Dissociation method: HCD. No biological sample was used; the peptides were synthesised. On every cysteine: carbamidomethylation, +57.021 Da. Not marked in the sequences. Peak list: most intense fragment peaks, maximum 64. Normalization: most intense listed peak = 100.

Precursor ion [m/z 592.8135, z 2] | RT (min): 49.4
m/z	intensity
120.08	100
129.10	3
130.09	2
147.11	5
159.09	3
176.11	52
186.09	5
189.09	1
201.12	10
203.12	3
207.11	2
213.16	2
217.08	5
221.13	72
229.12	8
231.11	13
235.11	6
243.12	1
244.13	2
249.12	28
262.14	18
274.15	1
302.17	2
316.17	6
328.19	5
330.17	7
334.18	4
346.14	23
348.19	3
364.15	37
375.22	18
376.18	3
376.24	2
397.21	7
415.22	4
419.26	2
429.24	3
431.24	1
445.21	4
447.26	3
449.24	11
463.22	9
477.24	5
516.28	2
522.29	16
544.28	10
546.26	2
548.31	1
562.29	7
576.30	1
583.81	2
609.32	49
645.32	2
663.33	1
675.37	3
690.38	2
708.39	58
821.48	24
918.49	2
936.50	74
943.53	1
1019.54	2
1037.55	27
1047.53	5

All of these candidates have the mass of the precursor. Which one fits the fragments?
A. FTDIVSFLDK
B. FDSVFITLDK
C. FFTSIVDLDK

A, namely FTDIVSFLDK. Counting the matched b and y ions gives 14 for A, 4 for B and 4 for C.

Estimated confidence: 0.99
Interpreted peaks:
147.11: y1
262.14: y2
375.22: y3
522.29: y4
609.32: y5
708.39: y6
821.48: y7
936.50: y8
1037.55: y9
249.12: b2
364.15: b3
477.24: b4
576.30: b5
663.33: b6
129.10: y1-H2O
130.09: y1-NH3
244.13: y2-H2O
690.38: y6-H2O
918.49: y8-H2O
1019.54: y9-H2O
231.11: b2-H2O
346.14: b3-H2O
645.32: b6-H2O
221.13: a2
449.24: a4
548.31: a5
583.81: precursor-H2O++
189.09: internal-TD-CO
201.12: internal-DI-CO
207.11: internal-SF-CO
213.16: internal-IV
217.08: internal-TD
229.12: internal-DI
235.11: internal-SF
316.17: internal-VSF-H2O
328.19: internal-DIV
330.17: internal-TDI
334.18: internal-VSF
348.19: internal-SFL
415.22: internal-DIVS
447.26: internal-IVSF
463.22: internal-SFLD
120.08: imm(F)